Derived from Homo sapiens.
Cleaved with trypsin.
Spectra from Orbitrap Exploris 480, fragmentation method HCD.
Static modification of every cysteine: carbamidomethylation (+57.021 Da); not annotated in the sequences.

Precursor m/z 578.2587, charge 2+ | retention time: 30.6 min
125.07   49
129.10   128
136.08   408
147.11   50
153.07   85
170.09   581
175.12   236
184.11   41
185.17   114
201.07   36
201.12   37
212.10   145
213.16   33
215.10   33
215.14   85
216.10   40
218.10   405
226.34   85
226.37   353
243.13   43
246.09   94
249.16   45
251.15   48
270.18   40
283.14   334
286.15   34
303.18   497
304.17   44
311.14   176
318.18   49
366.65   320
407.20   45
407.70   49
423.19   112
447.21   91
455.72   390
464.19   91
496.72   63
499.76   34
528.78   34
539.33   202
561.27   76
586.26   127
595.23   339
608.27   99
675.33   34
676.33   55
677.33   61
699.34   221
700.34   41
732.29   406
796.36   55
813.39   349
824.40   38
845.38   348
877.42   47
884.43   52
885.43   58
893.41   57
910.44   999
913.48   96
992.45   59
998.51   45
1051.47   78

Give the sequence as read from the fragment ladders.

The precursor's neutral mass is 1154.503 Da, given m/z 578.2587 and charge 2+.

y series, read from the C-terminus, beginning at water plus a proton (19.018):
y1 175.12: +156.10 = R
y3 464.19: +289.07 = perhaps C(+57.02) + E (order unknown)
y4 595.23: +131.04 = M
y5 732.29: +137.06 = H
y6 845.38: +113.09 = L/I
y7 992.45: +147.07 = F
Step from the final y ion to the whole peptide (MH+): 163.06 = Y

Together the steps give YFLHM(289.07 Da)R, with each open stretch written as its mass. Leu and Ile weigh the same, so both are written L.

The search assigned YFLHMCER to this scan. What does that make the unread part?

289.07: C[Carbamidomethyl]E, 289.073 by calculation
Peptide mass: 1154.500 Da (calculated).

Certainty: almost certain
Peak assignments: {"imm(Y)": 136.08, "y1": 175.12, "a2": 283.14, "y2-H2O": 286.15, "b2": 311.14, "y5++": 366.65, "y6++": 423.19, "y3": 464.19, "y7++": 496.72, "y4": 595.23, "y5": 732.29, "y6": 845.38, "y7": 992.45}